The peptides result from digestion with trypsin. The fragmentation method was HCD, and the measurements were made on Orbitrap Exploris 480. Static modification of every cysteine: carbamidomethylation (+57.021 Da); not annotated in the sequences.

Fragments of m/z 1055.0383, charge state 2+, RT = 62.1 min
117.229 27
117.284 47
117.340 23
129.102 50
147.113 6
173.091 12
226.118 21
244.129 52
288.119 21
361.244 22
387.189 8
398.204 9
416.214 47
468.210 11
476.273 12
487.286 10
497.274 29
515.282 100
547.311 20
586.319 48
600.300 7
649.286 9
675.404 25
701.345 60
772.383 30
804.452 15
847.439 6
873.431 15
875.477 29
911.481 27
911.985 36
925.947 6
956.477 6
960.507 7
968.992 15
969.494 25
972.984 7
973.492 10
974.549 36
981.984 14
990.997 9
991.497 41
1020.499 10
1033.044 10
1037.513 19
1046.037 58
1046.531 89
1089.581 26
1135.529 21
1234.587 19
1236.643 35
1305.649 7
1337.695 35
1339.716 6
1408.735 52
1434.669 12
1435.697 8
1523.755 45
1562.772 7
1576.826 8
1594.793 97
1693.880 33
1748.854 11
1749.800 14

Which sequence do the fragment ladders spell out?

Neutral precursor mass: 2108.062 Da, from m/z 1055.0383 at charge 2+.

We read the y series from the C-terminus, starting from water plus a proton (19.018):
y1 147.113: +128.095 = K
y3 361.244: +214.131 = tentatively L/I + T, order unknown
y4 476.273: +115.029 = D
y5 547.311: +71.038 = A
y6 675.404: +128.093 = K
y7 804.452: +129.048 = E
y8 875.477: +71.025 = A
y9 974.549: +99.072 = V
y10 1089.581: +115.032 = D
y11 1236.643: +147.062 = F
y12 1337.695: +101.052 = T
y13 1408.735: +71.040 = A
y14 1523.755: +115.020 = D
y15 1594.793: +71.038 = A
y16 1693.880: +99.087 = V
The whole peptide (MH+) lies 415.19 above the last y ion, matching an unread stretch

We read the b series from the N-terminus, starting from a proton (1.007):
b2 173.091: +172.084 = tentatively A + T, order unknown
b3 288.119: +115.028 = D
b4 416.214: +128.095 = K
b5 515.282: +99.068 = V
b6 586.319: +71.037 = A
b7 701.345: +115.026 = D
b8 772.383: +71.038 = A
b9 873.431: +101.048 = T
b10 1020.499: +147.068 = F
b11 1135.529: +115.030 = D
b12 1234.587: +99.058 = V
b14 1434.669: +200.082 = tentatively A + E, order unknown
b15 1562.772: +128.103 = K
b 1748.854: +186.082 = tentatively W, or A + D, or E + G, or S + V, order unknown
MH+ less water exceeds the last b ion by 342.20, corresponding to an unread stretch

These singly charged ions give only part of the sequence: (172.084 Da)DKVADATFDVAEKAD(214.131 Da)K.

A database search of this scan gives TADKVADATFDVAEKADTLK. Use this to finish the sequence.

The gap of 172.084 is TA, calculated 172.085.
The gap of 214.131 is TL, calculated 214.132.
The peptide's calculated mass is 2108.064 Da.

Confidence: 0.99
Annotation:
y1-18	129.102
y1	147.113
b2	173.091
DK internal	244.129
b3	288.119
y3	361.244
b4-18	398.204
b4	416.214
y4	476.273
a5	487.286
b5-18	497.274
b5	515.282
y5	547.311
b6	586.319
y6	675.404
b7	701.345
b8	772.383
y7	804.452
y16(2+)	847.439
b9	873.431
y8	875.477
y17(2+)	911.481
y17(2+) M+1	911.985
y18(2+)	968.992
y18(2+) M+1	969.494
b19-18(2+)	972.984
b19-18(2+) M+1	973.492
y9	974.549
b19(2+)	981.984
b10	1020.499
precursor-18(2+)	1046.037
precursor-17(2+)	1046.531
y10	1089.581
b11	1135.529
b12	1234.587
y11	1236.643
b13	1305.649
y12	1337.695
y13	1408.735
b14	1434.669
y14	1523.755
b15	1562.772
y15	1594.793
y16	1693.880
b17	1748.854